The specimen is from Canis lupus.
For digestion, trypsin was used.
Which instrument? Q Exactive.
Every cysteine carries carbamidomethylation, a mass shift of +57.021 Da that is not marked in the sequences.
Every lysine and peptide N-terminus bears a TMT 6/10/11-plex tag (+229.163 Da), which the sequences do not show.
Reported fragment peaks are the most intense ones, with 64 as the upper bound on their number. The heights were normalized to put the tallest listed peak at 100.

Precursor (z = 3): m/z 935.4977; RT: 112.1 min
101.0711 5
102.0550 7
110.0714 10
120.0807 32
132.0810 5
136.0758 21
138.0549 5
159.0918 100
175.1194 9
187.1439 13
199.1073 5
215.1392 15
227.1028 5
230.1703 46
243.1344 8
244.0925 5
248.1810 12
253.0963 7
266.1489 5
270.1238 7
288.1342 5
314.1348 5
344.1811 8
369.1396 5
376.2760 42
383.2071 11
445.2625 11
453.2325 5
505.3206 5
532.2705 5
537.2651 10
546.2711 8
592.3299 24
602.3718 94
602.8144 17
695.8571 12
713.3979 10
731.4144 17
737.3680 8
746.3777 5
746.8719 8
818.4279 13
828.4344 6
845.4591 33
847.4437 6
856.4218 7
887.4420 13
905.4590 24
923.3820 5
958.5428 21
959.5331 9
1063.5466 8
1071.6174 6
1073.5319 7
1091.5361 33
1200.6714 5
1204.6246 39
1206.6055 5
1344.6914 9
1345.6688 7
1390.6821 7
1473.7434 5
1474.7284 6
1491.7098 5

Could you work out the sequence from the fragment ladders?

The precursor is at m/z 935.4977, its charge is 3+, and its neutral mass is 2803.471 Da.

The y ladder begins at 19.018 (water plus a proton) and is read from the C-terminus:
y1 376.2760: +357.2582 = K(+229.16)
y2 505.3206: +129.0446 = E
y3 602.3718: +97.0512 = P
y4 731.4144: +129.0426 = E
y5 845.4591: +114.0447 = N
y6 958.5428: +113.0837 = L/I
y7 1071.6174: +113.0746 = L/I
y8 1200.6714: +129.0540 = E
Last y ion to MH+: 1603.81 = a gap (residues unknown)

b ladder, starting at 1.007 for a proton, read from the N-terminus:
b2 445.2625: +444.2552 = a gap that may be N + T, or Q + S, after taking off the terminal +229.16 (this step gives no order)
b3 592.3299: +147.0674 = F
b5 818.4279: +226.0980 = a gap that may be E + P (this step gives no order)
b6 905.4590: +87.0311 = S
b7 1091.5361: +186.0771 = W
b8 1204.6246: +113.0885 = L/I

Given the precursor mass, the b ion at 1204.6246 and the y ion at 1200.6714 break bonds that are 400.19 apart: a gap (residues unknown)

Putting the steps together: [444.2552 Da]F[226.0980 Da]SWL[400.19 Da]ELLNEPEK. This is not a full sequence. L stands for leucine or isoleucine, which have the same mass.

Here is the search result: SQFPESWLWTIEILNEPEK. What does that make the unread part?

- (+229.16)-SQ: calculated 444.254, observed 444.2552
- PE: calculated 226.095, observed 226.0980
- WTI: calculated 400.211, observed 400.19
The peptide's calculated mass is 2803.484 Da.

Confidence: firm, 99%
Peak identities: 101.0711 imm. Q; 102.0550 imm. E; 120.0807 imm. F; 159.0918 imm. W; 187.1439 int. TI-CO; 199.1073 int. PE-CO; 215.1392 int. TI; 227.1028 int. PE; 230.1703 cleaved tag; 243.1344 int. IE; 244.0925 int. NE; 270.1238 int. WT-H2O; 288.1342 int. WT; 314.1348 int. PES; 344.1811 int. TIE; 376.2760 y1; 445.2625 b2; 505.3206 y2; 592.3299 b3; 602.3718 y3; 713.3979 y4-H2O; 731.4144 y4; 818.4279 b5; 828.4344 y5-NH3; 845.4591 y5; 887.4420 b6-H2O; 905.4590 b6; 958.5428 y6; 1063.5466 a7; 1071.6174 y7; 1073.5319 b7-H2O; 1091.5361 b7; 1200.6714 y8; 1204.6246 b8; 1473.7434 b10-H2O; 1474.7284 b10-NH3